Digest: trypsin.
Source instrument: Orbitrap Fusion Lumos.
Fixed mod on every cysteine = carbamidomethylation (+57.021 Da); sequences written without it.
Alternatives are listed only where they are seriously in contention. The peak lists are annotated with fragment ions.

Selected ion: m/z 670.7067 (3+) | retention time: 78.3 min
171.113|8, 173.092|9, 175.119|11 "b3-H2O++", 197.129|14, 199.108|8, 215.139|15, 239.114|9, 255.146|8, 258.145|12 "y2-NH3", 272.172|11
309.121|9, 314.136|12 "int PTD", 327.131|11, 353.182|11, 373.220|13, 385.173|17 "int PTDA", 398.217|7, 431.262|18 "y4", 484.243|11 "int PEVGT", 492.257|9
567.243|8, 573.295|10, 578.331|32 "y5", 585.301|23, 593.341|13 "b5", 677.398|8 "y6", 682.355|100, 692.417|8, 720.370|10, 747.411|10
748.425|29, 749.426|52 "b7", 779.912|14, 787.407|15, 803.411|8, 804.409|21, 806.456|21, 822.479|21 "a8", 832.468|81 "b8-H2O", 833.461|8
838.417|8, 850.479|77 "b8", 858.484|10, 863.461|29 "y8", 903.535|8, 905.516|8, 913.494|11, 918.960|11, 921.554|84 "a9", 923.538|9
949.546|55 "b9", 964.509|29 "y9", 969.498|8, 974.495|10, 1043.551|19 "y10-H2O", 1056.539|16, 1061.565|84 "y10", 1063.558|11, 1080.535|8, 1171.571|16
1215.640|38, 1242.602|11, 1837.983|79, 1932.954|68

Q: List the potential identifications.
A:
1) LPRPEVGTVPTDAVFGVQK, 0.99